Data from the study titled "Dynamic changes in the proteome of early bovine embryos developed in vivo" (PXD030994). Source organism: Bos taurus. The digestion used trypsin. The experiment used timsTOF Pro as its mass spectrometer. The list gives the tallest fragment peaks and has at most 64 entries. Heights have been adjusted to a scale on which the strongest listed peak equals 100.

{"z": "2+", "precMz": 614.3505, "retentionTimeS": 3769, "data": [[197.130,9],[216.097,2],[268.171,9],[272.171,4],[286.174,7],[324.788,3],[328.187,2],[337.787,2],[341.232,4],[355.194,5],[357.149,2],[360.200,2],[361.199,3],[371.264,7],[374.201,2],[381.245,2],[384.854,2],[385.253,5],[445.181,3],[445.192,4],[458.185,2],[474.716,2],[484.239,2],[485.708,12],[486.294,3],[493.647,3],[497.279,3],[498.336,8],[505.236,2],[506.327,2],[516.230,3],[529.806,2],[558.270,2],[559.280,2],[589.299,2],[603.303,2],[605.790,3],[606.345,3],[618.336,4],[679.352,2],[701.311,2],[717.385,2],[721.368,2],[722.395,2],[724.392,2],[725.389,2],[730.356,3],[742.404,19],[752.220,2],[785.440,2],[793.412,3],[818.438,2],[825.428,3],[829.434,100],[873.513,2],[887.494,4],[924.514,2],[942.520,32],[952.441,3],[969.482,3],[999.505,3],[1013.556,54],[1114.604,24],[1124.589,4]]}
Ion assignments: 272.171 y2+, 385.253 y3+, 498.336 y4+, 742.404 y6+, 829.434 y7+, 942.520 y8+, 1013.556 y9+, 1114.604 y10+, 286.174 b3+, 486.294 b5+, 730.356 b7+, 724.392 y6-H2O+, 924.514 y8-H2O+, 197.130 b2-H2O+, 381.245 b4-H2O+, 825.428 b8-H2O+, 445.192 ISED internal
Potential peptides:
1. ITAISEDLLPR: 0.99
PTMs: none; Chemical formula: C54H94N14O18; Calculated mass: 1226.6871 Da; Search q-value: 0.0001; Organism: Bos taurus; Observed mass: 1226.686 Da